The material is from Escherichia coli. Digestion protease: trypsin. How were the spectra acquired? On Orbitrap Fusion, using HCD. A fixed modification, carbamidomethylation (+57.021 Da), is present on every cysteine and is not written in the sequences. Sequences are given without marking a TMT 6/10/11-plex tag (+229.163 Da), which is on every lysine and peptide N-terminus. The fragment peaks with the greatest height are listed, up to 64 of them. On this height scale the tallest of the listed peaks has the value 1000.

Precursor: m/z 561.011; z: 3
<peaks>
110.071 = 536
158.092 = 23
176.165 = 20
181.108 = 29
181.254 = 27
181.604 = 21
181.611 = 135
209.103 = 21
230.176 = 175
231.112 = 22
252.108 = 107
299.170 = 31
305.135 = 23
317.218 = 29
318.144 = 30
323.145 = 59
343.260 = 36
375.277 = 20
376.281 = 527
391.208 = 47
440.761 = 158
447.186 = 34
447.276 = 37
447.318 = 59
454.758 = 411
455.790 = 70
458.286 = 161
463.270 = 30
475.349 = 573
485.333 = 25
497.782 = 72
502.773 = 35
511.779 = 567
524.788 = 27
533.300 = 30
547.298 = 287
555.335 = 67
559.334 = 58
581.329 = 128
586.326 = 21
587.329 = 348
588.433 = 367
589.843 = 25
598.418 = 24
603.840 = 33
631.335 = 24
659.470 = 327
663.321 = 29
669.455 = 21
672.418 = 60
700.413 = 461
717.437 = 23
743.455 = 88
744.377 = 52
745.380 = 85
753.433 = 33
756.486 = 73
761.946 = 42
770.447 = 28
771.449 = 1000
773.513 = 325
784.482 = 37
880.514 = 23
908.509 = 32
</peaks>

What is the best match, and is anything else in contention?
LDELAHNALVK, probability 0.99

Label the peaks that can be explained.
m/z 376.281: y1+
m/z 475.349: y2+
m/z 588.433: y3+
m/z 659.470: y4+
m/z 773.513: y5+
m/z 455.790: y6++
m/z 343.260: b1+
m/z 458.286: b2+
m/z 587.329: b3+
m/z 700.413: b4+
m/z 771.449: b5+
m/z 908.509: b6+
m/z 454.758: b6++
m/z 511.779: b7++
m/z 547.298: b8++
m/z 603.840: b9++
m/z 756.486: y5-NH3+
m/z 447.276: y6-NH3++
m/z 753.433: b5-H2O+
m/z 502.773: b7-H2O++
m/z 559.334: a3+
m/z 672.418: a4+
m/z 743.455: a5+
m/z 880.514: a6+
m/z 555.335: precursor-NH3+++
m/z 181.108: internal-AH-CO
m/z 209.103: internal-AH
m/z 252.108: internal-HN
m/z 323.145: internal-AHN
m/z 110.071: H immonium

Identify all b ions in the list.
b1, b2, b3, b4, b5, b6, b7, b8 and b9.

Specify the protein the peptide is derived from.
Acyl-coenzyme A dehydrogenase (fadE, Q47146), residues 755 to 765.

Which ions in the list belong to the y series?
y1, y2, y3, y4, y5 and y6.

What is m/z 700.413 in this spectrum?
The ion b4+ accounts for m/z 700.413: the first 4 residues (LDEL), charge 1+.